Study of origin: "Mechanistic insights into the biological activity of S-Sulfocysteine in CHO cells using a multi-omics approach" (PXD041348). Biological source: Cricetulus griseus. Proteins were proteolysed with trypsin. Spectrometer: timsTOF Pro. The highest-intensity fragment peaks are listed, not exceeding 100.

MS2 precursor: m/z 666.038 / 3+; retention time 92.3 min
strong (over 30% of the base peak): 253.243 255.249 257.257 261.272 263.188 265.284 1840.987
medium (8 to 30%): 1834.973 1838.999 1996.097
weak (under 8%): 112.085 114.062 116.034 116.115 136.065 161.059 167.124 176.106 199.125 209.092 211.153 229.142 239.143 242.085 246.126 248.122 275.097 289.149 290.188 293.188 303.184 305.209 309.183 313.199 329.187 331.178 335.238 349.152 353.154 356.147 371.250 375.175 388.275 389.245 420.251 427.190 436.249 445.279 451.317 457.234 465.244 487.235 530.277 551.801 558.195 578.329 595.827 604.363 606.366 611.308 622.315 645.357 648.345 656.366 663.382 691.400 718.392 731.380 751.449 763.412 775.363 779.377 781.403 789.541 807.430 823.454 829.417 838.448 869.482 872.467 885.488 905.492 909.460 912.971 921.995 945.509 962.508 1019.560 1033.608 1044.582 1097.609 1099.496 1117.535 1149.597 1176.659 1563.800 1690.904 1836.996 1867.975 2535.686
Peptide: [TMTpro]-C[Carbamidomethyl]LLDRVPEEEK[TMTpro]
Confidence: 90%
Competing matches: none
Mods: a TMTpro tag on the N-terminus, carbamidomethylation on C1 and a TMTpro tag on K11
Matched intensity: 6%
Backbone bonds with an ion: 6 of 10
Neutral mass: 1995.092 Da
Residues whose order the peaks leave open: R5-P7
Fragment annotation: imm(R-NH3) = 112.085 | y1 = 451.317 | b1 = 465.244 | b2 = 578.329 | y7 2+ = 595.827 | b3 = 691.400 | y4 = 838.448 | b5-NH3 = 945.509 | b6-NH3 = 1044.582 | precursor = 1996.097